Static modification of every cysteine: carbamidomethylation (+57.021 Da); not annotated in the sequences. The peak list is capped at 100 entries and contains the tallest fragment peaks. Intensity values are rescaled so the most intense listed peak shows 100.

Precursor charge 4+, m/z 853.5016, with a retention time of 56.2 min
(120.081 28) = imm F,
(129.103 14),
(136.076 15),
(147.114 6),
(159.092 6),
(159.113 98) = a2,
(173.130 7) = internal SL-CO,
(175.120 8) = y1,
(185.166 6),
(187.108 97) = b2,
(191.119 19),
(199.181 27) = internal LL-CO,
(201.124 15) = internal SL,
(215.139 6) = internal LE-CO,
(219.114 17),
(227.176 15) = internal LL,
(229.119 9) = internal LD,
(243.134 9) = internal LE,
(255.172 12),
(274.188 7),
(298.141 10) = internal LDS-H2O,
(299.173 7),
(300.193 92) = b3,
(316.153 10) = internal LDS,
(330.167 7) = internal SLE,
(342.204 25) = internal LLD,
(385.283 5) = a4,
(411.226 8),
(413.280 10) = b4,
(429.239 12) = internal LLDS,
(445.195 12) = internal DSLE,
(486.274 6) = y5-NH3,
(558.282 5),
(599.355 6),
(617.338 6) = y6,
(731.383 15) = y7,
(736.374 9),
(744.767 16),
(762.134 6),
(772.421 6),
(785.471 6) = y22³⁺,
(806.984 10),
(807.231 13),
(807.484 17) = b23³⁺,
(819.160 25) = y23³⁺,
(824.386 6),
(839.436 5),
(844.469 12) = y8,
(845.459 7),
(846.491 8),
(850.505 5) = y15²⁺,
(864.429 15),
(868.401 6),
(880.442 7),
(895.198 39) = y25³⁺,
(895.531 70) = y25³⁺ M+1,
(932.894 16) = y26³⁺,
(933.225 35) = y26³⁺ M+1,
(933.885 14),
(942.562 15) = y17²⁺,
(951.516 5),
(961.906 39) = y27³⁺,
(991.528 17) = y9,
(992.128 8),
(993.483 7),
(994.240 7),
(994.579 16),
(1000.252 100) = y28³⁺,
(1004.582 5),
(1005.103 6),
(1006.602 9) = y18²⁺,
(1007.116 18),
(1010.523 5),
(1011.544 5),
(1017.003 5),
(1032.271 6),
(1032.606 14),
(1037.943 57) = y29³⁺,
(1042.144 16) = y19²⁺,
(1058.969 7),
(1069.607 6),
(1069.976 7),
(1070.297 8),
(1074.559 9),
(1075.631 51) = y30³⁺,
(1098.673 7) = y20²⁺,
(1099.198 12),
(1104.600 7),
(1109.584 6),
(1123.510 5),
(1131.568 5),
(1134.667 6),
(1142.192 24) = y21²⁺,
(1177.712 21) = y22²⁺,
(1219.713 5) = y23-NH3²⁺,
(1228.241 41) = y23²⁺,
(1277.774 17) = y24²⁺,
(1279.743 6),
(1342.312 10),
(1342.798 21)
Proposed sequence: SVLLDSLEVTASLAKALRPTKIIFLNNTGGLR - confident
Calculated monoisotopic mass: 3409.9661 Da
Mass error: +3.3 ppm
Matched intensity: 71%
From protein: N-acetylglutamate synthase, mitochondrial (NAGS, Q8N159)
Measured neutral mass: 3409.977 Da

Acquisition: The sample comes from Homo sapiens. Proteins were proteolysed with trypsin. Method used for fragmentation: HCD.